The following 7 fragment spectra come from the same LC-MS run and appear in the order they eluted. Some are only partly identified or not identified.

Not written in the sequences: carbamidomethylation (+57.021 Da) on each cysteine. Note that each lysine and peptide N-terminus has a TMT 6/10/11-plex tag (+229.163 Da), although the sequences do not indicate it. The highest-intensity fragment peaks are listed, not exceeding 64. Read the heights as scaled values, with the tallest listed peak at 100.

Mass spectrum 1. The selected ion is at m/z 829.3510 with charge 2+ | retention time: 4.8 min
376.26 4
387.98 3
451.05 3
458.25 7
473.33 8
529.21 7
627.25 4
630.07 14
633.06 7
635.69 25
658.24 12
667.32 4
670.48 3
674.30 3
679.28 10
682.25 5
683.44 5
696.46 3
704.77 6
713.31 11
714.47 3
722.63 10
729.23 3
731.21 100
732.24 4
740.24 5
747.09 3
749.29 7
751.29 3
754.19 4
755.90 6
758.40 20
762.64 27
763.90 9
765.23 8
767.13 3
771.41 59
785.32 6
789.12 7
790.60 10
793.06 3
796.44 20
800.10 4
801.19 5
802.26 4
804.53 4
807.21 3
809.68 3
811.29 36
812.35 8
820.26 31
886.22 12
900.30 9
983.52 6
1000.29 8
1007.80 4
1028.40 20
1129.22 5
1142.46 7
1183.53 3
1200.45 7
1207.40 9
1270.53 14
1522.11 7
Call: EVAENQQNQSS[Phospho]D
Reliability: fair, 80%
Close rivals: EVAENQQNQS[Phospho]SD (speculative, 15%)
The fragments leave the site open.
Marked peaks, assuming the first: 387.98 [y3] | 458.25 [b2] | 529.21 [b3] | 630.07 [y5] | 658.24 [b4] | 740.24 [y6-H2O] | 820.26 [prec-H2O(2+)] | 886.22 [y7] | 900.30 [b6] | 1000.29 [y8] | 1028.40 [b7] | 1129.22 [y9] | 1142.46 [b8] | 1200.45 [y10] | 1270.53 [b9]

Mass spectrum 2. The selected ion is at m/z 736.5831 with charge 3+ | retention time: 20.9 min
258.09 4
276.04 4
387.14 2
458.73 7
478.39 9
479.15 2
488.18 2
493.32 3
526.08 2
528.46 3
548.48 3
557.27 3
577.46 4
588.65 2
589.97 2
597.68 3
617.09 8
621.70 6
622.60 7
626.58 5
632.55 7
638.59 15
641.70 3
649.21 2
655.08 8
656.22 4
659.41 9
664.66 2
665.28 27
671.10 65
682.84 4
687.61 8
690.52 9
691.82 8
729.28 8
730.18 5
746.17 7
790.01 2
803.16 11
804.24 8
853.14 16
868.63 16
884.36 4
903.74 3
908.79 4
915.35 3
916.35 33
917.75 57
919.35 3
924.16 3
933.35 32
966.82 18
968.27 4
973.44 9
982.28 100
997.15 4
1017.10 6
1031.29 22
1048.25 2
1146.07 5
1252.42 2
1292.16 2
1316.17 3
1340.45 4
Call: EEEEGIS[Phospho]QES[Phospho]S[Phospho]EEEQ
Reliability: good, 90%
Calculated mass: 2206.7320 Da
Explained intensity: 56%
Marked peaks: 276.04 [y2] | 488.18 [b2] | 493.32 [b7-H3PO4(2+)] | 557.27 [b8-H3PO4(2+)] | 617.09 [b3] | 621.70 [b9-H3PO4(2+)] | 671.10 [b9(2+)] | 746.17 [b4] | 803.16 [b5] | 853.14 [b12-H3PO4(2+)] | 916.35 [b6] | 917.75 [b13-H3PO4(2+)] | 966.82 [b13(2+)] | 982.28 [b14-H3PO4(2+)] | 997.15 [y7] | 1031.29 [b14(2+)] | 1292.16 [y9] | 1340.45 [b9]

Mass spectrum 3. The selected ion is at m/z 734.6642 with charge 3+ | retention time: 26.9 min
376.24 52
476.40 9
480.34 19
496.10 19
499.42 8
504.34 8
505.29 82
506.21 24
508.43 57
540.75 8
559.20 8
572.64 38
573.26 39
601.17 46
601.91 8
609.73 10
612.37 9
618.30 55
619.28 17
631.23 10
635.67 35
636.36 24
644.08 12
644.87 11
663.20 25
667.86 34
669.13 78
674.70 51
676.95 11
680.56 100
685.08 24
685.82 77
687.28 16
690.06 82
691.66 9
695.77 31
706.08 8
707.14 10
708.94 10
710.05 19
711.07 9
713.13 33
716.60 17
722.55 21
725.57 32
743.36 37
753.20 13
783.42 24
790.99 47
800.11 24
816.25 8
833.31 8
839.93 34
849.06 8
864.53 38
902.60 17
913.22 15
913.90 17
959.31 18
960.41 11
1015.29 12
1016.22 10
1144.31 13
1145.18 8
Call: EHQEM[Oxidation]DEGS[Phospho]QSLEK isolated at M+1
Reliability: tentative, 60%
Close rivals: EHQEM[Oxidation]DEGSQS[Phospho]LEK isolated at M+1 (speculative, 35%)
The fragments leave the site open.
Marked peaks, assuming the first: 376.24 [y1] | 480.34 [y7-H3PO4(2+)] | 496.10 [b2] | 499.42 [b6-H2O(2+)] | 505.29 [y2] | 506.21 [y2+i] | 508.43 [b6(2+)] | 572.64 [b7(2+)] | 601.17 [b8(2+)] | 618.30 [y3] | 619.28 [y3+i] | 635.67 [b9-H3PO4(2+)] | 685.08 [b9(2+)] | 743.36 [b11-H3PO4(2+)] | 753.20 [b4] | 783.42 [b11-H2O(2+)] | 800.11 [b12-H3PO4(2+)] | 833.31 [y5] | 849.06 [b12(2+)] | 864.53 [b13-H3PO4(2+)] | 902.60 [y6-H3PO4] | 1015.29 [b6] | 1016.22 [b6+i] | 1144.31 [b7] | 1145.18 [b7+i]

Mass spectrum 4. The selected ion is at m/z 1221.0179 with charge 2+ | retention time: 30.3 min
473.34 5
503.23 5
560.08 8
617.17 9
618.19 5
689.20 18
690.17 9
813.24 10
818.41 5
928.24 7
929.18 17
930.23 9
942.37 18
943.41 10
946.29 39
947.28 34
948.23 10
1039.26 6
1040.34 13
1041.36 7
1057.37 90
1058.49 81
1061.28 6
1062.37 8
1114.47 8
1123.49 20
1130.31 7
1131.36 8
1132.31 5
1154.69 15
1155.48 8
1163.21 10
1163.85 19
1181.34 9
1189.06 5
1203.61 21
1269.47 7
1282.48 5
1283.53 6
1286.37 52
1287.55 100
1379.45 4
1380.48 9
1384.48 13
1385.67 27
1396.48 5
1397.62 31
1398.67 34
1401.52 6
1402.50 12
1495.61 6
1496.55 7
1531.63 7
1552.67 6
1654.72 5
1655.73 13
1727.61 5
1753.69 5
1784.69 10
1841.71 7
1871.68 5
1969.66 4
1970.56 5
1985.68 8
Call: ENSGPVEN[Deamidated]GVS[Phospho]DQEGEEQAR
Reliability: good, 90%
Calculated mass: 2440.0230 Da
Explained intensity: 47%
Marked peaks: 473.34 [b2] | 503.23 [y4] | 560.08 [b3] | 617.17 [b4] | 618.19 [b4+i] | 689.20 [y6] | 690.17 [y6+i] | 813.24 [b6] | 818.41 [y7] | 928.24 [y8-H2O] | 942.37 [b7] | 943.41 [b7+i] | 946.29 [y8] | 1039.26 [b8-H2O] | 1040.34 [b8-NH3] | 1041.36 [b8-NH3+i] | 1057.37 [b8] | 1061.28 [y9] | 1114.47 [b9] | 1130.31 [y10-H3PO4] | 1282.48 [b11-H3PO4] | 1286.37 [y12-H3PO4] | 1380.48 [b11] | 1384.48 [y12] | 1397.62 [b12-H3PO4] | 1398.67 [b12-H3PO4+i] | 1401.52 [y13-H3PO4] | 1495.61 [b12] | 1654.72 [b14-H3PO4] | 1727.61 [y15] | 1969.66 [b17-H3PO4] | 1970.56 [b17-H3PO4+i]

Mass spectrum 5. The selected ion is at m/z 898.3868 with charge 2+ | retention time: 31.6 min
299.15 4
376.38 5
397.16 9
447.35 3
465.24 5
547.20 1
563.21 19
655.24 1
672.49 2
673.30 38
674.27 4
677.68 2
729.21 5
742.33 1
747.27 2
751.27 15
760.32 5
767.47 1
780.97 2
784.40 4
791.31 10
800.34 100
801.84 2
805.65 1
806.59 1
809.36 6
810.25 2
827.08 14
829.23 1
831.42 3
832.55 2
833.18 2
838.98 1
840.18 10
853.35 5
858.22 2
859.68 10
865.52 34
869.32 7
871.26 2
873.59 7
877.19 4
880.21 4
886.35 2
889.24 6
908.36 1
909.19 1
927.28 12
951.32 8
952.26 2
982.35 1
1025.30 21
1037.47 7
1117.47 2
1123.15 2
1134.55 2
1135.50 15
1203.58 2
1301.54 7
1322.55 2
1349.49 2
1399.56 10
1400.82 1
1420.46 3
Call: S[Phospho]PS[Phospho]PSPT[Phospho]PEAK
Reliability: fair, 65%
Close rivals: S[Phospho]PS[Phospho]PS[Phospho]PTPEAK (speculative, 35%)
The fragments leave the site open.
Marked peaks, assuming the first: 376.38 [y1] | 397.16 [b1] | 447.35 [y2] | 563.21 [b3-H3PO4] | 673.30 [y4] | 674.27 [y4+i] | 747.27 [b5-H3PO4] | 853.35 [y6-H3PO4] | 889.24 [prec-H2O(2+)] | 951.32 [y6] | 952.26 [y6+i] | 1025.30 [b7-H3PO4] | 1037.47 [y8-H3PO4] | 1117.47 [y8-H2O] | 1135.50 [y8] | 1301.54 [y10-H3PO4] | 1322.55 [b10-H3PO4] | 1349.49 [b9] | 1399.56 [y10] | 1420.46 [b10]

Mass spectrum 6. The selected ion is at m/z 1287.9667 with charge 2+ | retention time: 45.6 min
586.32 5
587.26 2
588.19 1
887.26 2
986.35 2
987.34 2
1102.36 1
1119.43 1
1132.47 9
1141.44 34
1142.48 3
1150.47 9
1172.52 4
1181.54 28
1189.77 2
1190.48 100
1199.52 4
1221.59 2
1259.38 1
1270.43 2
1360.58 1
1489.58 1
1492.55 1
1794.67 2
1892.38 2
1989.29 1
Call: LQDS[Phospho]S[Phospho]S[Phospho]EEEDVTEETDHR
Reliability: tentative, 40%
Marked peaks: 586.32 [b3] | 587.26 [b3+i] | 887.26 [y7] | 986.35 [y8] | 987.34 [y8+i] | 1132.47 [b16(2+)] | 1199.52 [b7-NH3]

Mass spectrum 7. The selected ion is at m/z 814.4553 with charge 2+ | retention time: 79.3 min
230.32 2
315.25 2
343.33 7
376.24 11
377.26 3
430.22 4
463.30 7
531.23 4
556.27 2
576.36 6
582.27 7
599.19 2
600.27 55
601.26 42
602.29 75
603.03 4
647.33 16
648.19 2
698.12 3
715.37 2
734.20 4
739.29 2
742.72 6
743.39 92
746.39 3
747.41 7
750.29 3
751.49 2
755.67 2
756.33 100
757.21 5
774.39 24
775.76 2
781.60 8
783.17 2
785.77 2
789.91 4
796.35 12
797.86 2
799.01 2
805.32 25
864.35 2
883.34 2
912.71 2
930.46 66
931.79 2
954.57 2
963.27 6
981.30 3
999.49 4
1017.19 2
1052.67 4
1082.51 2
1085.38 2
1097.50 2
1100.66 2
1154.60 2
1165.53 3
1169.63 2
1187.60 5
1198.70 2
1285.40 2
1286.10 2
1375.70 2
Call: ISTS[Phospho]PSVALSK
Reliability: firm, 98%
Calculated mass: 1626.8999 Da
Explained intensity: 36%
Marked peaks: 315.25 [a1] | 343.33 [b1] | 376.24 [y1] | 377.26 [y1+i] | 430.22 [b2] | 463.30 [y2] | 531.23 [b3] | 576.36 [y3] | 600.27 [b4-H3PO4] | 647.33 [y4] | 648.19 [y4+i] | 698.12 [b4] | 746.39 [y5] | 805.32 [prec-H2O(2+)] | 864.35 [b6-H2O] | 883.34 [b7-H3PO4] | 930.46 [y7] | 954.57 [b8-H3PO4] | 981.30 [b7] | 999.49 [y8-H3PO4] | 1052.67 [b8] | 1100.66 [y9-H3PO4] | 1154.60 [b10-H3PO4] | 1165.53 [b9] | 1187.60 [y10-H3PO4] | 1198.70 [y9]

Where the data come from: Biological source: Homo sapiens. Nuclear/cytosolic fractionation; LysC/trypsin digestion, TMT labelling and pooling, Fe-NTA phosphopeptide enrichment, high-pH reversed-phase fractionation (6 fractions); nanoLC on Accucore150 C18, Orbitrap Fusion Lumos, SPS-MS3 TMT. Sample conditions: strain: HEK293T; material: cells; extract: phosphopeptide enrichment (Fe-NTA); fraction: 1. The protease used was trypsin. The spectra come from Orbitrap Fusion Lumos, and fragmentation was by CID. Fragment masses are of low resolution, good to about 0.5 m/z.